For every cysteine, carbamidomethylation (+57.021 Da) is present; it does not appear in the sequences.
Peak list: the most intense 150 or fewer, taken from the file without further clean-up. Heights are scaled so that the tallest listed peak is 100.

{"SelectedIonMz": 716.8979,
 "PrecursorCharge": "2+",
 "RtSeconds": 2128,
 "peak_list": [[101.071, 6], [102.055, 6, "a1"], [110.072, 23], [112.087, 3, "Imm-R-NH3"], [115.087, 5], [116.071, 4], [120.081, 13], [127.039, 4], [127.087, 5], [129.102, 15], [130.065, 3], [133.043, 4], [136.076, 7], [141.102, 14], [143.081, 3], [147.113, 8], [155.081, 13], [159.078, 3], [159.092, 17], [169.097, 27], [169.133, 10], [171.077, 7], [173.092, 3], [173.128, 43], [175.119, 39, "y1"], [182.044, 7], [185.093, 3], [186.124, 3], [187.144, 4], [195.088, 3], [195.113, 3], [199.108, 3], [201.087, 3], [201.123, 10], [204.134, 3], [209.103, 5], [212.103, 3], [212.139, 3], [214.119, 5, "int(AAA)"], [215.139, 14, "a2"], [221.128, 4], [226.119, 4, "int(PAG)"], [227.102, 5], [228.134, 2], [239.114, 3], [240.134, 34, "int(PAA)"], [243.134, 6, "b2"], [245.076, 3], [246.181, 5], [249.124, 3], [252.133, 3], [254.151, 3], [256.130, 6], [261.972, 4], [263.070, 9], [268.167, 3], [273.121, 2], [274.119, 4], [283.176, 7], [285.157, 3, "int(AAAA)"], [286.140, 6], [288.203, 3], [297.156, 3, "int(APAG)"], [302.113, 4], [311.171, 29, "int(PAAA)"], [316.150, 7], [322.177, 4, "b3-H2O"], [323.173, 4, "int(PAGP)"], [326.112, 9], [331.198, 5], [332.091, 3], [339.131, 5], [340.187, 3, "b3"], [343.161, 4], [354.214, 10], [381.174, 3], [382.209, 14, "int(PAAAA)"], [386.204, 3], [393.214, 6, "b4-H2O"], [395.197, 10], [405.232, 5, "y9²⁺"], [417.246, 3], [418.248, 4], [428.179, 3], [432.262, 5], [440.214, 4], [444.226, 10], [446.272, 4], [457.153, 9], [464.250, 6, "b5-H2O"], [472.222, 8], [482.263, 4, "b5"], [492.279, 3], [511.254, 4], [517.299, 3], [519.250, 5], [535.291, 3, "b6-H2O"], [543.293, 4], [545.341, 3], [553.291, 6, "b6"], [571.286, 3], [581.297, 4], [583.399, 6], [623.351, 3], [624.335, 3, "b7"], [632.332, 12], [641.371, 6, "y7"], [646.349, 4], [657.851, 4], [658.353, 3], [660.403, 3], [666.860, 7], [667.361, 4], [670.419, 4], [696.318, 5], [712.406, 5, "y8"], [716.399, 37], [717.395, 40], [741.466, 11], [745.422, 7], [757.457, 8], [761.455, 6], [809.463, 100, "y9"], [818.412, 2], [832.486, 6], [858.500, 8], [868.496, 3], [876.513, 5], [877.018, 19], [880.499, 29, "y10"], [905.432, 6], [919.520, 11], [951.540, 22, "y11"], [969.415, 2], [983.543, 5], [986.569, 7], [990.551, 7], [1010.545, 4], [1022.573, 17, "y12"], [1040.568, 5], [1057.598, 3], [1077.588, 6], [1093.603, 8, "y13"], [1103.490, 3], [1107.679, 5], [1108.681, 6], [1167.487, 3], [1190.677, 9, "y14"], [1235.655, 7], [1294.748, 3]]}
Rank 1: ELPAAAAPAGPAGLAR
Chance of being right: 99%
Close rivals: nothing close
Modified residues: none
Chemical formula: C63H105N19O19
Monoisotopic mass: 1431.7834 Da
Precursor error: -1.5 ppm
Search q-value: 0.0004
Organism: Canis lupus
Measured neutral mass: 1431.781 Da

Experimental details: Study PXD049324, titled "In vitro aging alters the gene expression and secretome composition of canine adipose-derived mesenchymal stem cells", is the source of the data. The sample under study is from Canis lupus familiaris. Sample details: strain: adipose-derived mesenchymal stem cells; material: secretome (conditioned culture medium); health: healthy donor; medium: serum-free DMEM low glucose, 48 h; extract: TCA/deoxycholate protein precipitation, trypsin digest. Enzyme: trypsin. Data were collected on Q Exactive Plus.